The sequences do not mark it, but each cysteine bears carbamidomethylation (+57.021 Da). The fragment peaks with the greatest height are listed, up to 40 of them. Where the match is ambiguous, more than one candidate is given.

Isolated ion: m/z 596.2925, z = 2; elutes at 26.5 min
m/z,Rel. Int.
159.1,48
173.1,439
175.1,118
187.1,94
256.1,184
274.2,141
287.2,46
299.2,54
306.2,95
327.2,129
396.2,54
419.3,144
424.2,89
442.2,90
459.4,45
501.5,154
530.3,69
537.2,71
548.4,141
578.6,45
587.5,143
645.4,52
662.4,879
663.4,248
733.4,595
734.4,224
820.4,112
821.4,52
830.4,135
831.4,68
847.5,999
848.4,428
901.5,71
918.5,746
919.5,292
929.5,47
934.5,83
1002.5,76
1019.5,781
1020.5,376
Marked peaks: 175.1: y1 +R, 306.2: y2 +M, 419.3: y3 +I, 548.4: y4 +E, 662.4: y5 +N, 733.4: y6 +A, 847.5: y7 +N, 424.2: y7^2, 918.5: y8 +A, 1019.5: y9 +T, 173.1: b2 +TA, 274.2: b3 +T, 459.4: b5 +AN, 645.4: y5-17, 830.4: y7-17, 901.5: y8-17, 1002.5: y9-17, 501.5: y9-18^2, 256.1: b3-18, 327.2: b4-18, 442.2: b5-17, 587.5: precursor-18^2, 663.4: y5 M+1, 734.4: y6 M+1, 831.4: y7-17 M+1, 848.4: y7 M+1, 919.5: y8 M+1, 1020.5: y9 M+1
Candidates:
  TATANANEIMR (confidence 0.99)
PTMs: none
Molecular formula: C47H82N16O18S
Calculated mass: 1190.5714 Da
Bonds covered: 9 of 10
Neutral mass: 1190.570 Da
Stretches of unproven order: T1-A2

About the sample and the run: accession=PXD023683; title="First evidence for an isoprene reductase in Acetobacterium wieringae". Sample conditions: organism: enrichment culture (Acetobacterium wieringae and Comamonas sp.); material: cells; medium: H2/bicarbonate minimal medium; treatment: isoprene; time: 10 days. The peptides result from digestion with trypsin. Recorded with HCD fragmentation (instrument: Orbitrap Fusion Lumos). Fragment m/z values are accurate only to about 0.5.